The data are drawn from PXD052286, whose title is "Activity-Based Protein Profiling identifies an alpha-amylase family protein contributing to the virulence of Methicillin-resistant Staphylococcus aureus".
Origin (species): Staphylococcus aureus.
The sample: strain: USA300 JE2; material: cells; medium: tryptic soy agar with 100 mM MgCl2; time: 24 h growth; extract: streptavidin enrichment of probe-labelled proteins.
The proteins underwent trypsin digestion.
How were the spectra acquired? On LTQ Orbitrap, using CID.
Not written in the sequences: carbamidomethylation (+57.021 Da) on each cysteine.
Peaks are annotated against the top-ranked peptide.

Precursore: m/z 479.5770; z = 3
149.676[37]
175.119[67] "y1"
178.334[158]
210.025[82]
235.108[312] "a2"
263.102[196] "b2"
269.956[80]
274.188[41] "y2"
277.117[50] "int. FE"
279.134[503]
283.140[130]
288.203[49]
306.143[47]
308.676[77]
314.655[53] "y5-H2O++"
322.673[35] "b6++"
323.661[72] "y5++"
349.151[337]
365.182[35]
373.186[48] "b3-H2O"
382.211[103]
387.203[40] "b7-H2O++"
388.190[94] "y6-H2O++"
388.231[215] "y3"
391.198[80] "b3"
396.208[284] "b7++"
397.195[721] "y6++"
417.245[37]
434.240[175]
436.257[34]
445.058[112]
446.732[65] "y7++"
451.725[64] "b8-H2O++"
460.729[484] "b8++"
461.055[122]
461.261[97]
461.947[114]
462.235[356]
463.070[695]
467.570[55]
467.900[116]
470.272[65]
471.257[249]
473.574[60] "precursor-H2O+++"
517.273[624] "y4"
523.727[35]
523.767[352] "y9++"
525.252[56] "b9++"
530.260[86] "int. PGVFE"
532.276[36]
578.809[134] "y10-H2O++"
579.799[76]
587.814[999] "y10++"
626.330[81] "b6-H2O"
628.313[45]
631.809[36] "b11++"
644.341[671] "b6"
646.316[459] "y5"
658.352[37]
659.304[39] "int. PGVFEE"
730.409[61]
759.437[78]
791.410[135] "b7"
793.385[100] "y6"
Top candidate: DFKPGVFEENVR, high
Modified residues: none
Molecular formula: C65H97N17O20
Theoretical neutral mass: 1435.7096 Da
Precursor error: -0.3 ppm
Matched intensity: 61%
Precursor neutral mass: 1435.709 Da
Residues the ladder does not order: D1-F2, P4-G5